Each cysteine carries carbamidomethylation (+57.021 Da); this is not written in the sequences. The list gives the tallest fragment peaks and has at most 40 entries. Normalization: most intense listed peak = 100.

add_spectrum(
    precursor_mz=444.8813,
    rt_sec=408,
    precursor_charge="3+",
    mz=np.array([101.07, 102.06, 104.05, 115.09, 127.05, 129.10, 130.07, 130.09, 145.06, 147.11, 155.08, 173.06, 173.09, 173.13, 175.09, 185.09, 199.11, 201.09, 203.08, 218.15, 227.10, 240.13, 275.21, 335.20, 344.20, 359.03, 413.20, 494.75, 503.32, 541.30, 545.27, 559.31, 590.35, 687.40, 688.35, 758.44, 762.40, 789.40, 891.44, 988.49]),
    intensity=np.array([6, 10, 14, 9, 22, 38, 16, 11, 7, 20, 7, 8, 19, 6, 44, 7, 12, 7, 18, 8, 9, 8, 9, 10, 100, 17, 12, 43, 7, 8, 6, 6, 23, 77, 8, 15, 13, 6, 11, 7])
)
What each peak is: y1 +K 147.11, y7 762.40, y8 +E 891.44, y9 +P 988.49, y9++ 494.75, y10++ +T 545.27, b2 +GD 173.06, y1-H2O 129.10, y1-NH3 130.09, y2-NH3++ 130.07, y5-NH3 559.31, y6-NH3 688.35, a2 145.06, Imm-E 102.06
Top hit: GDATPEGEKATEK
Match probability: 99%
PTMs: none | Elemental formula: C54H89N15O24 | Theoretical neutral mass: 1331.6205 Da | Share of listed intensity explained: 30% | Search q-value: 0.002 | From protein: Hypoxia up-regulated protein 1 (HYOU1, Q9Y4L1) | Protein positions: 643-655 | Protein's organism: Homo sapiens | Order not shown by the fragments: G1-D2, G7-E12

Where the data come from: The material is from Homo sapiens. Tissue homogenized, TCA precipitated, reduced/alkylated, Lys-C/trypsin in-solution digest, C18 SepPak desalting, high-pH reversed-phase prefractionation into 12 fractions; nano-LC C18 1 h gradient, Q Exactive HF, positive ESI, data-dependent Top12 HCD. The sample: material: right atrium biopsy; clinical group: mitral valve regurgitation; fraction: 2. Proteolysis: trypsin. The fragments were produced by HCD.